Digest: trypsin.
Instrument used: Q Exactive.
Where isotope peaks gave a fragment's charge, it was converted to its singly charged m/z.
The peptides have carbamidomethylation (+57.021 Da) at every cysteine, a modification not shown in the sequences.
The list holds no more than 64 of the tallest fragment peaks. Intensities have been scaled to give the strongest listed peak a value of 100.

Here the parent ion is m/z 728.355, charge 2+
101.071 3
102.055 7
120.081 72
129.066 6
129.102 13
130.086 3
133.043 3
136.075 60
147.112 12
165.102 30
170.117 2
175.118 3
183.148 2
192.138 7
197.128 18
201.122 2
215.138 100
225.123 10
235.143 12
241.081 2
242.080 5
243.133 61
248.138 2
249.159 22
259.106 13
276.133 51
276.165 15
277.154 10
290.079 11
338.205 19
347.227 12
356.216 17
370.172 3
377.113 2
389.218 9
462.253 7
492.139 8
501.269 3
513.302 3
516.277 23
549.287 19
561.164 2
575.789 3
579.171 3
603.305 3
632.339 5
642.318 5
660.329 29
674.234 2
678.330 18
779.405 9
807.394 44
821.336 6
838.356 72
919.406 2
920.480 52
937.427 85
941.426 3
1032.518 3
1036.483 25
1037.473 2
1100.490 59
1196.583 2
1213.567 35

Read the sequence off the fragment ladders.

From precursor m/z 728.355 and charge 2+, the neutral mass comes to 1454.695 Da.

y-ion series, C-terminus onward, starting at 19.018 (water plus a proton):
y1 147.112: +128.094 = K
y3 347.227: +200.115 = a gap that may be L/I + S, or T + V (this step gives no order)
y4 462.253: +115.026 = D
y5 549.287: +87.034 = S
y6 678.330: +129.043 = E
y7 838.356: +160.026 = C(+57.02)
y8 937.427: +99.071 = V
y9 1100.490: +163.063 = Y
y10 1213.567: +113.077 = L/I
Subtracting the last y ion from MH+: 242.14 = a gap that may be E + L/I, or K + N (this step gives no order)

We read the b series from the N-terminus, starting from a proton (1.007):
b2 243.133: +242.126 = a gap that may be E + L/I, or K + N (this step gives no order)
b3 356.216: +113.083 = L/I

From these steps alone: <gap 242.126>LYVCESD<gap 200.115>K. Leu and Ile weigh the same, so both are written L.

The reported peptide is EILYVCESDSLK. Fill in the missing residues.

EI weighs 242.127, for the gap of 242.126.
SL weighs 200.116, for the gap of 200.115.
The peptide's calculated mass is 1454.696 Da.

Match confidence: 99%
Peak identities: {"147.112": "y1", "347.227": "y3", "462.253": "y4", "549.287": "y5", "678.330": "y6", "838.356": "y7", "937.427": "y8", "1100.490": "y9", "1213.567": "y10", "243.133": "b2", "356.216": "b3", "129.102": "y1-H2O", "130.086": "y1-NH3", "821.336": "y7-NH3", "919.406": "y8-H2O", "225.123": "b2-H2O", "338.205": "b3-H2O", "501.269": "b4-H2O", "102.055": "a1", "215.138": "a2", "201.122": "SL internal", "249.159": "LY-CO internal", "277.154": "LY internal", "290.079": "CE internal", "377.113": "CES internal", "492.139": "CESD internal", "133.043": "immonium C(cam)", "136.075": "immonium Y"}